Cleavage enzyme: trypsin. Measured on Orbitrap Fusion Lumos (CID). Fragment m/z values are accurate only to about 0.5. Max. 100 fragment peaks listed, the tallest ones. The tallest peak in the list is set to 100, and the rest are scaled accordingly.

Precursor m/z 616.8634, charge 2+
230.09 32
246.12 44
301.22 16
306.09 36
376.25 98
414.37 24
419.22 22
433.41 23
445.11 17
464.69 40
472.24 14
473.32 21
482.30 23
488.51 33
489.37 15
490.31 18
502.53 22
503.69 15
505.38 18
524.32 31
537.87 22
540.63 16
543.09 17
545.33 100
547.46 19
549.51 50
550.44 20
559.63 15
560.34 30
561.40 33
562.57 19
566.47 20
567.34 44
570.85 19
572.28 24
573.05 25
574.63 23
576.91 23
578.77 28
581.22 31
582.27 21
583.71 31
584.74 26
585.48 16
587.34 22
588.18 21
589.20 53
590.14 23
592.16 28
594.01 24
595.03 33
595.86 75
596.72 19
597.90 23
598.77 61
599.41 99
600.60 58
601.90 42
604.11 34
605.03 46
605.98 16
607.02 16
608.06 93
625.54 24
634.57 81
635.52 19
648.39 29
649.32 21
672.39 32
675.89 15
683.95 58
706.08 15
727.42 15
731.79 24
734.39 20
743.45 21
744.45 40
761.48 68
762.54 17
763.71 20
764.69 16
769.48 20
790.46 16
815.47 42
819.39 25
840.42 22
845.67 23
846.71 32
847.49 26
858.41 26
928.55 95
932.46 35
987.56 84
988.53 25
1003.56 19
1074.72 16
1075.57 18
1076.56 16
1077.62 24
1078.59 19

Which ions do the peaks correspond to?
246.12 y2+
301.22 b1+
414.37 b2+
472.24 y4+
561.40 b3+
608.06 precursor-H2O++
648.39 b4+
672.39 y6+
743.45 b5-H2O+
761.48 b5+
762.54 b5+ isotope
819.39 y7+
932.46 y8+
987.56 b7+
988.53 b7+ isotope

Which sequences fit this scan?
[+229.1629]-ALFSLPEAR (very strong, 99%)

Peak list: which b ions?
b1, b2, b3, b4, b5 and b7.

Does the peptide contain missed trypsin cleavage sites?
None present.

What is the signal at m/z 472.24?
The ion at m/z 472.24 is y4+, corresponding to the last 4 residues (PEAR), charge 1+.